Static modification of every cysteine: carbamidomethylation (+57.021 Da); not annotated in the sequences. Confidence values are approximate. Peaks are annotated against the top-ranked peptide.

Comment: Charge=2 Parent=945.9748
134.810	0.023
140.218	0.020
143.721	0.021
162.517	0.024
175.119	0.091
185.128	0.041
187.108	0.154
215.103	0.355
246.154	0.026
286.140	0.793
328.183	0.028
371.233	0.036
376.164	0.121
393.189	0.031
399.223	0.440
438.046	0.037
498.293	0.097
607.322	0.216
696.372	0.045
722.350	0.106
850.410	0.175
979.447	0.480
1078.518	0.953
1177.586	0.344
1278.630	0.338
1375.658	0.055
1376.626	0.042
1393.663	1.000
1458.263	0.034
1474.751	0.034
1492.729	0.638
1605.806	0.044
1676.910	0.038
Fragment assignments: 175.119 [y1], 185.128 [internal AL], 187.108 [a2], 215.103 [b2], 286.140 [b3], 371.233 [a4], 376.164 [y2-NH3], 393.189 [y2], 399.223 [b4], 498.293 [b5], 607.322 [y4], 722.350 [y5], 850.410 [y6], 979.447 [y7], 1078.518 [y8], 1177.586 [y9], 1278.630 [y10], 1375.658 [y11-H2O], 1376.626 [y11-NH3], 1393.663 [y11], 1492.729 [y12], 1605.806 [y13]
Peptide call: DVALVDTVVEQDTLW[+31.9898]R (probable, 90%)
PTMs: dioxidation on W15; Formula: C82H131N21O30; Theoretical neutral mass: 1889.9371 Da; Precursor error: -1.1 ppm; Order taken from the database: D1-V2, T13-L14

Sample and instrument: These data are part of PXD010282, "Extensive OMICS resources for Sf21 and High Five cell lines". The study covers Spodoptera frugiperda and Trichoplusia ni. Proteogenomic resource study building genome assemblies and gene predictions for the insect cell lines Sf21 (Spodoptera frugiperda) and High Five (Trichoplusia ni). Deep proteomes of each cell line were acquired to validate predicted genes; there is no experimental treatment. Conditions of this sample: strain: High Five; material: cells; extract: tryptic peptides, high pH reversed-phase prefractionated; method: MaxQuant Andromeda peak list, HCD FTMS. The peptides come from proteins digested with trypsin. Processing: isotope clusters collapsed and converted to charge 1; other peaks left as measured.